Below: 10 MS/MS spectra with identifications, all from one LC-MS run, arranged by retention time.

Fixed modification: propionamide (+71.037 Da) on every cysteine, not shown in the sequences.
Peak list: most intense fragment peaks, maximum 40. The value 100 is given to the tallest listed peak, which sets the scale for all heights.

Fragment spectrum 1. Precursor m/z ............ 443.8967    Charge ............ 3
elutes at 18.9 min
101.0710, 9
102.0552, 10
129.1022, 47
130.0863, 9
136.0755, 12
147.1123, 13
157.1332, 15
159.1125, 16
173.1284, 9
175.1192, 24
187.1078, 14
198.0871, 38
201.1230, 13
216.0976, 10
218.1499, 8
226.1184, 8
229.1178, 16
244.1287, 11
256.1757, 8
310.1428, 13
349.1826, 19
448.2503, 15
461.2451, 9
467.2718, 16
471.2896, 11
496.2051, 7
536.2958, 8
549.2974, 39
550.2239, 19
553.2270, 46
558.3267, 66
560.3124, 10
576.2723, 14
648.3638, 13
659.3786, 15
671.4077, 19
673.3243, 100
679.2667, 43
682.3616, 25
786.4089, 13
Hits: {"VSNDKLPGTQDR": "90%"}
Ion assignments: imm(Q) (101.0710); a2 (159.1125); y1 (175.1192); b2 (187.1078); y5 (576.2723); y6 (673.3243); y7 (786.4089)

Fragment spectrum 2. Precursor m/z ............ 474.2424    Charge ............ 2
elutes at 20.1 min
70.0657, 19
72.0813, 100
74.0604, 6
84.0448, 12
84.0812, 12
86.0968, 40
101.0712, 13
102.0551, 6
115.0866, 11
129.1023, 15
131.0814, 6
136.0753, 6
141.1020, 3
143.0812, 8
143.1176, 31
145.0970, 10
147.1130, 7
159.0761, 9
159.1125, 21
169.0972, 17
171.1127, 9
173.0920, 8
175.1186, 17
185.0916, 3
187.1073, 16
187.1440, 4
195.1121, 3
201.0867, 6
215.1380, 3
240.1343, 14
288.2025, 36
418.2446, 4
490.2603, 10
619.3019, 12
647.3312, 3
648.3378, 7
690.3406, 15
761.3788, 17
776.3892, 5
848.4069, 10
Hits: {"VSAAESDLR": "99%"}
Ion assignments: imm(V) (72.0813); imm(E-H2O) (84.0448); imm(L/I) (86.0968); imm(E) (102.0551); int(AA-CO) (115.0866); int(SA-CO) (131.0814); int(AA) (143.0812); int(SA) (159.0761); a2 (159.1125); b2-H2O (169.0972); int(AE-CO) (173.0920); y1 (175.1186); b2 (187.1073); int(AE) (201.0867); b3-H2O (240.1343); y2 (288.2025); y4 (490.2603); y5 (619.3019); y6 (690.3406); y7 (761.3788); y8 (848.4069)

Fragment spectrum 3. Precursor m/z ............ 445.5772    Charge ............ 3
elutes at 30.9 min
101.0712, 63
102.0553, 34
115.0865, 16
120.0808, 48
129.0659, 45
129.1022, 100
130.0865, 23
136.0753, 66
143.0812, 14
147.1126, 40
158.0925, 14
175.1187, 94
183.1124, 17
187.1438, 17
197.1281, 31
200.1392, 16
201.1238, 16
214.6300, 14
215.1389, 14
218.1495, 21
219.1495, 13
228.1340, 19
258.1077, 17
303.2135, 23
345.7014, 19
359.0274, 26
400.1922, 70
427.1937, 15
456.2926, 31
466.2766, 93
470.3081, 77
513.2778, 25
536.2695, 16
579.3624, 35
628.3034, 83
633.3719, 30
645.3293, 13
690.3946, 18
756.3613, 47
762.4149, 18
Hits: {"RQDLDQIYKR": "99%"}
Ion assignments: imm(Q) (101.0712); imm(Y) (136.0753); y1-NH3 (158.0925); y1 (175.1187); y2 (303.2135); y5-NH3^2 (345.7014); b3 (400.1922); y3 (466.2766); b4 (513.2778); y4 (579.3624); b5 (628.3034); y5-NH3 (690.3946); b6 (756.3613)

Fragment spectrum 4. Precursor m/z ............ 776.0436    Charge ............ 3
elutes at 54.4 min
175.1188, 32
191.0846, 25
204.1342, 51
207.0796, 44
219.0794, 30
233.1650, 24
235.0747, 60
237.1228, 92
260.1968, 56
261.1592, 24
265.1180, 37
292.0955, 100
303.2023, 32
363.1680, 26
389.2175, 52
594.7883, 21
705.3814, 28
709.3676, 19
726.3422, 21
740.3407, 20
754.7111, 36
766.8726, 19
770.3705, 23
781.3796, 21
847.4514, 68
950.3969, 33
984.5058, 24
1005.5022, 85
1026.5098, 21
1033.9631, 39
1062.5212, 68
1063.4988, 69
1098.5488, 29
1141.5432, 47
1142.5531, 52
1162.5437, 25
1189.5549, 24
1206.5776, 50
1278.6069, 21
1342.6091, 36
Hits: {"ERFLYSM[Oxidation]EGVNHAAATSGEIK": "90%"}
Ion assignments: y2 (260.1968); y7 (705.3814); b5 (709.3676); b12^2 (740.3407); prec-CH4SO^3 (754.7111); prec-NH3^3 (770.3705); y9 (847.4514); y10 (984.5058); b19^2 (1033.9631); y11 (1098.5488); b11-CH4SO (1278.6069); b11 (1342.6091)

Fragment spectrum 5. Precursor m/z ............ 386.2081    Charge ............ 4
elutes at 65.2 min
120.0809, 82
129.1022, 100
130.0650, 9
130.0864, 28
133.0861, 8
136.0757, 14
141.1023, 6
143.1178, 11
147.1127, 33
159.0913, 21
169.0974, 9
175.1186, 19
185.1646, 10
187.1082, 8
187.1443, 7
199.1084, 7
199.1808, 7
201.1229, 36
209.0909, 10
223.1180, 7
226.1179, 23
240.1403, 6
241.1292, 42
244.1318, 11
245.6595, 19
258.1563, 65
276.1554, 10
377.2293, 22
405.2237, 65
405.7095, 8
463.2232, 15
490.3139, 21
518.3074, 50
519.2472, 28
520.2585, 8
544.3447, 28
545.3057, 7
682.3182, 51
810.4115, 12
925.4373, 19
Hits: {"TRFLVDKYGWEK": "99%"}
Ion assignments: imm(F) (120.0809); y1-H2O (129.1022); y1-NH3 (130.0864); imm(Y) (136.0757); y1 (147.1127); imm(W) (159.0913); b2-NH3 (241.1292); b2 (258.1563); y2 (276.1554); a3 (377.2293); b3 (405.2237); y6^2 (405.7095); y7^2 (463.2232); a4 (490.3139); b4 (518.3074); y5 (682.3182); y6 (810.4115); y7 (925.4373)

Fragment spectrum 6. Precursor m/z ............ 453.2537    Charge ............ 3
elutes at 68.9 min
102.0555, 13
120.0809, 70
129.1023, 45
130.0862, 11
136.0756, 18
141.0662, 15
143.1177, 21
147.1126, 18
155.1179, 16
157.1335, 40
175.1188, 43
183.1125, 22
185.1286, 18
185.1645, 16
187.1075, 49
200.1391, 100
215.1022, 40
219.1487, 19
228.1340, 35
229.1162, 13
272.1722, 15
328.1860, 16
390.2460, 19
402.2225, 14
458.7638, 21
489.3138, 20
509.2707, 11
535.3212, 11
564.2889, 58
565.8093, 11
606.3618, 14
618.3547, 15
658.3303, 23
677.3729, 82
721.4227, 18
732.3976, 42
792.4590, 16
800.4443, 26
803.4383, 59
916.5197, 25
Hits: {"GGIDVLANEVSKR": "99%"}
Ion assignments: imm(E) (102.0555); y1 (175.1188); a3 (200.1391); b3 (228.1340); int(IDV) (328.1860); y3 (390.2460); y7^2 (402.2225); y8^2 (458.7638); y4 (489.3138); y10^2 (565.8093); y5 (618.3547); y6 (732.3976); y7 (803.4383); y8 (916.5197)

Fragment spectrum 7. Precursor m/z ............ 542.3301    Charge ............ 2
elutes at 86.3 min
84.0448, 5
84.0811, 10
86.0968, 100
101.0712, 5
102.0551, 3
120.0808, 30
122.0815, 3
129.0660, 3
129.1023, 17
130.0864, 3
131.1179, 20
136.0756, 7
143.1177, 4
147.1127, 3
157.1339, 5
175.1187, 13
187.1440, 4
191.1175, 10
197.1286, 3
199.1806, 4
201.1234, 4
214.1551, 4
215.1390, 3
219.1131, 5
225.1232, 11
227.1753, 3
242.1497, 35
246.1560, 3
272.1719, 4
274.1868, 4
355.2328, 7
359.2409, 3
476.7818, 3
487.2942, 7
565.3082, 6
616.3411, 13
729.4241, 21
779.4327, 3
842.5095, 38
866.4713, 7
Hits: {"IQLLEQIAR": "99%"}
Ion assignments: imm(E-H2O) (84.0448); imm(L/I) (86.0968); imm(Q) (101.0712); imm(E) (102.0551); y1 (175.1187); int(LL-CO) (199.1806); a2 (214.1551); b2-NH3 (225.1232); int(LL) (227.1753); b2 (242.1497); y2 (246.1560); b3 (355.2328); y3 (359.2409); y8-H2O^2 (476.7818); y4 (487.2942); y5 (616.3411); y6 (729.4241); y7 (842.5095)

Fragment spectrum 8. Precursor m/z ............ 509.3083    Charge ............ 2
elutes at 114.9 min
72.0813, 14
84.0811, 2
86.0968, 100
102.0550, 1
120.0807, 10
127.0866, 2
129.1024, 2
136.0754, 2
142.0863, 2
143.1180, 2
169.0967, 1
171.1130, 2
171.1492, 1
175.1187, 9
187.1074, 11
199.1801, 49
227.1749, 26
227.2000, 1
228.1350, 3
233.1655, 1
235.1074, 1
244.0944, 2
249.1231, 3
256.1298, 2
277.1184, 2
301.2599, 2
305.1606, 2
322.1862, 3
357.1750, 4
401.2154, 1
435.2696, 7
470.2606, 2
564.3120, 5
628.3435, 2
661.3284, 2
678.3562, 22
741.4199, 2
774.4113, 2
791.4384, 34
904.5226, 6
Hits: {"ILLNEIFR": "99%"}
Ion assignments: imm(L/I) (86.0968); imm(E) (102.0550); imm(F) (120.0807); y1 (175.1187); a2 (199.1801); b2 (227.1749); int(LN) (228.1350); int(NE) (244.0944); y2-NH3 (305.1606); y2 (322.1862); int(LNE) (357.1750); y3 (435.2696); int(LLNE) (470.2606); y4 (564.3120); y5-NH3 (661.3284); y5 (678.3562); y6-NH3 (774.4113); y6 (791.4384); y7 (904.5226)

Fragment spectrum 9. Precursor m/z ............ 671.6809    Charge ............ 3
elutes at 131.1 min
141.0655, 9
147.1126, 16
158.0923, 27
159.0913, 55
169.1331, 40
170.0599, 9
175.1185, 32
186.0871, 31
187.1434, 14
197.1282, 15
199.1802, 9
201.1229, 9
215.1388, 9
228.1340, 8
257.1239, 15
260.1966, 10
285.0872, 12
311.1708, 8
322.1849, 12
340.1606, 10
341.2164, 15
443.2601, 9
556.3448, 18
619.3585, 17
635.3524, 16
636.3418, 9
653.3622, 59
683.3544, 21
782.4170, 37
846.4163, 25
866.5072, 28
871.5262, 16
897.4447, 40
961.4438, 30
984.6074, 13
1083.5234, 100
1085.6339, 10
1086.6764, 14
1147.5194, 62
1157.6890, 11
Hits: {"KVNTLNPVWDYTM[Oxidation]IFR": "99%"}
Ion assignments: y1-NH3 (158.0923); imm(W) (159.0913); int(PV-CO) (169.1331); y1 (175.1185); int(TL-CO) (187.1434); int(PV) (197.1282); int(TL) (215.1388); int(LN) (228.1340); int(NPV) (311.1708); y2 (322.1849); b4 (443.2601); b5 (556.3448); y5-CH4SO (619.3585); b6-NH3 (653.3622); y5 (683.3544); y6-CH4SO (782.4170); y6 (846.4163); b8 (866.5072); y7-CH4SO (897.4447); y7 (961.4438); y8-CH4SO (1083.5234); y8 (1147.5194)

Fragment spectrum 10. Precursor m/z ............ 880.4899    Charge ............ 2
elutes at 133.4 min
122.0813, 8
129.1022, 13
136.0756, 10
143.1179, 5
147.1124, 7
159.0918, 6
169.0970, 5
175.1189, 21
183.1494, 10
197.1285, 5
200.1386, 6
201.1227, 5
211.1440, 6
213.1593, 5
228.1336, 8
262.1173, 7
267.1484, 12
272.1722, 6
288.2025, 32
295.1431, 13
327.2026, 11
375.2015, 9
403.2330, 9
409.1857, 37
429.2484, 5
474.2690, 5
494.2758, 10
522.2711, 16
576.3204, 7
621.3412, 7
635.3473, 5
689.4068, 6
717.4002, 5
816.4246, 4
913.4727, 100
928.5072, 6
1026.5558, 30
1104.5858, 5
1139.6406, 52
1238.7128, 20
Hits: {"FFNLVLLPAVQDDIR": "99%"}
Ion assignments: int(PA) (169.0970); y1 (175.1189); int(LP-CO) (183.1494); int(NL-CO) (200.1386); int(LP) (211.1440); int(LV) (213.1593); int(NL) (228.1336); int(FN) (262.1173); a2 (267.1484); y2 (288.2025); b2 (295.1431); int(NLV) (327.2026); int(FNL) (375.2015); y3 (403.2330); b3 (409.1857); int(FNLV) (474.2690); a4 (494.2758); b4 (522.2711); b5 (621.3412); b6-NH3 (717.4002); y7 (816.4246); y8 (913.4727); y9 (1026.5558); y10 (1139.6406); y11 (1238.7128)

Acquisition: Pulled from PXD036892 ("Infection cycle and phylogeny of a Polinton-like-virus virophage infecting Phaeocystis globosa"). The study isolates and characterises a virophage (PgVV-14T) that co-infects the alga Phaeocystis globosa together with the giant virus PgV-14T. Proteomics was done on purified viral particles, a virophage-only lysate, and infected versus control cells at early, middle and late infection (4, 6 and 8 h). Sample details: method: Q Exactive HF. Proteolytic enzyme: trypsin. The fragments were produced by HCD.